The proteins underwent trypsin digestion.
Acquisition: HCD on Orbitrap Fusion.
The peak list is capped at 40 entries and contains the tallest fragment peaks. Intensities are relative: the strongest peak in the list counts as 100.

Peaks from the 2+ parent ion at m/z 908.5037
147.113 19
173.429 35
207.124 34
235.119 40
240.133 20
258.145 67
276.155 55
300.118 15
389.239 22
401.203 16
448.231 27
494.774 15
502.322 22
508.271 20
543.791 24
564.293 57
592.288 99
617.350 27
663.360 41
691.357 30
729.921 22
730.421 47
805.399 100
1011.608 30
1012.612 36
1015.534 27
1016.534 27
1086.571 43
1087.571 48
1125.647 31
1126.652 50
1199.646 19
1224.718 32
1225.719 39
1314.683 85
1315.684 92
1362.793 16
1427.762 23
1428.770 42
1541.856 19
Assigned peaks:
- y1, 147.113
- PH-CO internal, 207.124
- PH internal, 235.119
- y2-H2O, 258.145
- y2, 276.155
- y3, 389.239
- PHVN internal, 448.231
- y4, 502.322
- b9++, 508.271
- b10++, 543.791
- a5, 564.293
- b5, 592.288
- y5, 617.350
- a6, 663.360
- b6, 691.357
- y13++, 729.921
- b7, 805.399
- y9, 1011.608
- y9 M+1, 1012.612
- b9, 1015.534
- b9 M+1, 1016.534
- b10, 1086.571
- b10 M+1, 1087.571
- y10, 1125.647
- b11, 1199.646
- y11, 1224.718
- y11 M+1, 1225.719
- b12, 1314.683
- b12 M+1, 1315.684
- b13, 1427.762
Call: [-17.0265]-QVFPHVNPLAIDLIEK
Conf.: very strong, 99%
Monoisotopic mass: 1814.9931 Da
Precursor error: -0.1 ppm
Share of listed intensity explained: 82%
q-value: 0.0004
Stretches of unproven order: Q1-F3, P4-H5, P8-L9